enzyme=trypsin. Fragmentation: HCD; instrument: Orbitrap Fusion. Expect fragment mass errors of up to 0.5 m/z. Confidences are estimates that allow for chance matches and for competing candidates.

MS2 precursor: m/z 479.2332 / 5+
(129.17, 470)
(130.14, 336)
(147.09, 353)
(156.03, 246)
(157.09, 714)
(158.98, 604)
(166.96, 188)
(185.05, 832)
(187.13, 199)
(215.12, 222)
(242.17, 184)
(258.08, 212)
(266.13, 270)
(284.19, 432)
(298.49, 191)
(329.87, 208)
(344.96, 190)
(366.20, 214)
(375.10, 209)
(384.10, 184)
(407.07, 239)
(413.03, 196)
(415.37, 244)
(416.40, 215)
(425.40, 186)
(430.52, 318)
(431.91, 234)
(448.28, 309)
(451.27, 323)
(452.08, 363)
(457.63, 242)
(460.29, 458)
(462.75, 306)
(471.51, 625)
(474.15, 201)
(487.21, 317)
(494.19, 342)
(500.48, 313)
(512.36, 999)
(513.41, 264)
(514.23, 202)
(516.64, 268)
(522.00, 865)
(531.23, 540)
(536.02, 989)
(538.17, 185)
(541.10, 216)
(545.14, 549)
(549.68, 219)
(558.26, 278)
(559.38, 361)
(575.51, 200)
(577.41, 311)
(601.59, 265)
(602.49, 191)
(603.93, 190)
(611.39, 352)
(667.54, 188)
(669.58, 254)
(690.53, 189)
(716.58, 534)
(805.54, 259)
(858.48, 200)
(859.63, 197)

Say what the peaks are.
147.09 -> y1 | 284.19 -> y2 | 415.37 -> y3 | 512.36 -> y4 | 611.39 -> y5 | 805.54 -> y7 | 545.14 -> y10 2+ | 601.59 -> y11 2+ | 185.05 -> b2 | 266.13 -> y2-H2O | 157.09 -> a2 | 158.98 -> immonium W | 513.41 -> y4 M+1

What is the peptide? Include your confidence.
IAWDKGC[Carbamidomethyl]QTMIEGPGHVPMHK
Match confidence: 99%

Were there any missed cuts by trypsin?
No cut occurred after K5, so the count is 1.

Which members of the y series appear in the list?
y1, y2, y3, y4, y5, y7, y10 and y11.

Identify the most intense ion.
The signal at m/z 512.36 is annotated y4: the last 4 residues (PMHK), charge 1+.

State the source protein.
Phosphomethylpyrimidine synthase (thiC, A0AAX3WLL3), residues 406 to 426.